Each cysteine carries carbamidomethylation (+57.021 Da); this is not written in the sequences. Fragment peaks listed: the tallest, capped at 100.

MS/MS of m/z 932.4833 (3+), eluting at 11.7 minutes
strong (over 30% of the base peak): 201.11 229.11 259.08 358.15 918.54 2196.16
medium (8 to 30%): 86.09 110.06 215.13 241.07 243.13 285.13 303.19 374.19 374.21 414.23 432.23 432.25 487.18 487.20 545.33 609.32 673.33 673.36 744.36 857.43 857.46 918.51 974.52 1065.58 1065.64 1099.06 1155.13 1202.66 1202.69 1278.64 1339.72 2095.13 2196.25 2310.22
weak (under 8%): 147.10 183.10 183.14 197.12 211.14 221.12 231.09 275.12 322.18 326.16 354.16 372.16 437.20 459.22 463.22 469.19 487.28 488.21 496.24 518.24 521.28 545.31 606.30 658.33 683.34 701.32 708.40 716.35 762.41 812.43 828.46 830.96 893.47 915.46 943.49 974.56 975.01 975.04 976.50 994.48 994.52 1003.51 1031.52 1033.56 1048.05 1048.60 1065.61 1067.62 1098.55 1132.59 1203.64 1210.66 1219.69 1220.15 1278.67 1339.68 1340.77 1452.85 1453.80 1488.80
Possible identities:
* N(deam)LEEITFSSLHALHHFPLYIEGVK [likely, 75%]
* NLEEITFSSLHALHHFPLYIEGVK via the M+1 peak [unlikely, 15%]
Neutral mass: 2794.428 Da
What each peak is, taking the likeliest candidate: 432.25 (y4) | 545.33 (y5) | 708.40 (y6) | 918.54 (y8) | 1065.61 (y9) | 1202.66 (y10) | 1339.72 (y11) | 830.96 (y14++) | 974.52 (y17++) | 2095.13 (y18) | 1048.05 (y18++) | 2196.16 (y19) | 1155.13 (y20++) | 487.20 (b4) | 701.32 (b6) | 414.23 (y4-H2O) | 1210.66 (y21-H2O++) | 469.19 (b4-H2O) | 683.34 (b6-H2O) | 374.21 (int PLY) | 521.28 (int FPLY) | 673.36 (int PLYIEG)

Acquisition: Digestion protease: trypsin.